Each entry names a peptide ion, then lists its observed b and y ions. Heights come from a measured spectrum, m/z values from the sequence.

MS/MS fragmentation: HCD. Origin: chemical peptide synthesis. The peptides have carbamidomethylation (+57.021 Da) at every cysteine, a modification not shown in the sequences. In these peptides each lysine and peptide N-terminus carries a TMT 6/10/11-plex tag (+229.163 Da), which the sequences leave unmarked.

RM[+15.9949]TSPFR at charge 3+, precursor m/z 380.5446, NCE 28
175.119   64 y1
193.639   24 b1 2+
210.124   26 y3 2+
253.640   4 y4 2+
267.157   11 b2 2+
317.681   5 b3 2+
322.187   10 y2
361.197   34 b4 2+
386.271   3 b1
409.723   5 b5 2+
419.240   100 y3
483.257   25 b6 2+
506.272   68 y4
607.320   17 y5

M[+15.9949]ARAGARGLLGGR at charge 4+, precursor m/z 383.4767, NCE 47
175.119   78 y1
232.140   10 y2
289.162   100 y3
366.705   3 b5 2+
377.206   7 b1
385.567   11 y12 3+
400.248   8 y8 2+
402.246   71 y4
428.759   27 y9 2+
464.278   34 y10 2+
515.330   13 y5
572.352   44 y6

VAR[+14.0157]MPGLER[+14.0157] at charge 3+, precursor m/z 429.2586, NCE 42
189.135   100 y1
285.700   24 b3 2+
293.171   15 y5 2+
318.177   7 y2
329.239   49 b1
400.276   44 b2
428.257   15 b6 2+
431.261   8 y3
479.269   9 y8 2+
484.799   4 b7 2+
488.283   49 y4
549.321   3 b8 2+
585.336   87 y5
716.376   19 y6
957.530   2 y8

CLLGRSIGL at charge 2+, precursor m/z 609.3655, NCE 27
132.102   7 y1
189.123   38 y2
302.207   11 y3
390.201   68 b1
415.249   92 b5 2+
458.765   46 b6 2+
503.285   42 b2
515.307   100 b7 2+
543.818   60 b8 2+
602.362   43 y6
616.369   50 b3
673.390   11 b4
715.446   33 y7
828.530   33 y8

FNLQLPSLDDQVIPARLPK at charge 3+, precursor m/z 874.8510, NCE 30
376.276   33 y1
377.239   17 b1
455.805   17 y6 2+
473.328   33 y2
491.282   17 b2
604.366   17 b3
625.911   100 y9 2+
683.424   83 y10 2+
732.424   50 b4
845.508   83 b5
889.522   100 y14 2+
910.604   50 y6
946.064   33 y15 2+
1010.094   17 y16 2+
1066.636   17 y17 2+
1123.657   33 y18 2+
1257.704   33 b9
1372.731   33 b10

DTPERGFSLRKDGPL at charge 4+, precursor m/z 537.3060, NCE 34
132.102   3 y1
229.155   18 y2
286.176   5 y3
345.197   74 b1
414.724   16 b5 2+
443.235   2 b6 2+
446.245   42 b2
457.785   2 y6 2+
463.588   4 b10 3+
492.295   32 y11 3+
514.327   4 y7 2+
516.769   6 b7 2+
557.843   15 y8 2+
560.285   16 b8 2+
567.660   13 y13 3+
601.342   100 y14 3+
616.827   4 b9 2+
621.016   5 b12 3+
631.377   9 y9 2+
640.023   9 b13 3+
659.888   34 y10 2+
672.340   15 b4
758.461   2 y5

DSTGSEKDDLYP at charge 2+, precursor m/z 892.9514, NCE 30
116.071   2 y1
279.134   1 y2
345.197   7 b1
432.229   2 b2
533.277   2 b3
582.319   3 b7 2+
639.833   20 b8 2+
697.346   74 b9 2+
753.888   42 b10 2+
806.373   2 b6
835.420   100 b11 2+
979.530   2 y6
1252.626   1 y9
1440.706   2 y11

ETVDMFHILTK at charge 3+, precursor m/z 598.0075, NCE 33
359.213   1 b1
376.276   16 y1
420.779   21 y5 2+
460.260   1 b2
477.323   48 y2
494.313   2 y6 2+
545.265   100 b7 2+
559.329   2 b3
559.833   6 y7 2+
590.407   98 y3
601.807   29 b8 2+
658.350   7 b9 2+
674.356   22 b4
703.492   36 y4
805.396   19 b5
840.550   5 y5
952.465   41 b6
1089.524   1 b7

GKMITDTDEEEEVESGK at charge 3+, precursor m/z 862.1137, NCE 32
287.192   1 b1
322.728   3 b2 2+
376.276   13 y1
388.249   7 b3 2+
433.297   44 y2
444.791   18 b4 2+
495.315   13 b5 2+
520.329   83 y3
552.828   100 b6 2+
603.352   12 b7 2+
644.450   3 b2
649.372   98 y4
660.865   81 b8 2+
725.387   41 b9 2+
748.440   51 y5
775.490   3 b3
789.908   62 b10 2+
854.429   79 b11 2+
877.483   32 y6
888.574   6 b4
918.951   98 b12 2+
968.485   33 b13 2+
1006.525   18 y7
1033.006   20 b14 2+
1076.522   4 b15 2+
1104.649   4 b6
1135.568   9 y8
1264.611   7 y9
1379.638   2 y10
1480.685   6 y11

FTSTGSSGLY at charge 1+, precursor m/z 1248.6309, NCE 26
377.239   16 b1
478.286   16 b2
565.318   16 b3
666.366   27 b4
684.320   2 y7
723.387   16 b5
771.352   2 y8
810.419   30 b6
872.400   4 y9
897.452   32 b7
954.473   39 b8
1067.557   100 b9